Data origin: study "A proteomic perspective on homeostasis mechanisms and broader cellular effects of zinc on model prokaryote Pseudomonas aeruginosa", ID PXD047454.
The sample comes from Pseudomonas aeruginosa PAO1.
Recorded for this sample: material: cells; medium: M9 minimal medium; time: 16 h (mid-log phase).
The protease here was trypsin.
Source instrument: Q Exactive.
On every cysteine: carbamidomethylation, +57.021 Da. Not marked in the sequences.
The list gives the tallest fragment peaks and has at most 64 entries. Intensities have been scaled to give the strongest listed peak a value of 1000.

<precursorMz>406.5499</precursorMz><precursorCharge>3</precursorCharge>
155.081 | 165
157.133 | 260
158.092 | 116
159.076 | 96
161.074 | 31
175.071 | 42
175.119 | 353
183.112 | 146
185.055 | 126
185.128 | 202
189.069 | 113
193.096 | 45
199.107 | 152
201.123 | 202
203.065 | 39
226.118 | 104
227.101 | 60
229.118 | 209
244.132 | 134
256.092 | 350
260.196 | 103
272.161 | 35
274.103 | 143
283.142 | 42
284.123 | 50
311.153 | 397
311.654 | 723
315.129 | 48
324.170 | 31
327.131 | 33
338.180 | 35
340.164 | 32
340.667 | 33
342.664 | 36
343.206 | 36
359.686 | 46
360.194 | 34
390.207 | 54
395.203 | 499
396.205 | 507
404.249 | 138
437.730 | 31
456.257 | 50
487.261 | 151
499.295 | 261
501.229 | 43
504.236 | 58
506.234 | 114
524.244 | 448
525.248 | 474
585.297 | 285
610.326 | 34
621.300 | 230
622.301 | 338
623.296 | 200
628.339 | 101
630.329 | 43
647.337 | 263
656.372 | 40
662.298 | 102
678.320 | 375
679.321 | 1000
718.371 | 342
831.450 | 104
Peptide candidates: {"LDSALAGADKEK": "very likely, 90%"}
Mods: none; Precursor mass error: -1.7 ppm; Matched intensity: 13%; Cleavages seen: 6 of 11; Protein: nicotinamidase (PA4918, Q9HUP5); Residues: 208-219; Measured neutral mass: 1216.628 Da
Marked peaks: y(7) = 718.371; y(6) = 647.337; b(2) = 229.118; a(2) = 201.123; y(3) = 404.249; y(8) = 831.450; b(7) = 628.339; y(7)^2 = 359.686; b(7)-18 = 610.326; y(6)^2 = 324.170
Likely also present: MGPEGYR, charge 2, m/z 405.18; its peaks: y(1) = 175.119; b(2) = 189.069; y(2) = 338.180; y(3) = 395.203; y(4) = 524.244; y(5) = 621.300; y(6) = 678.320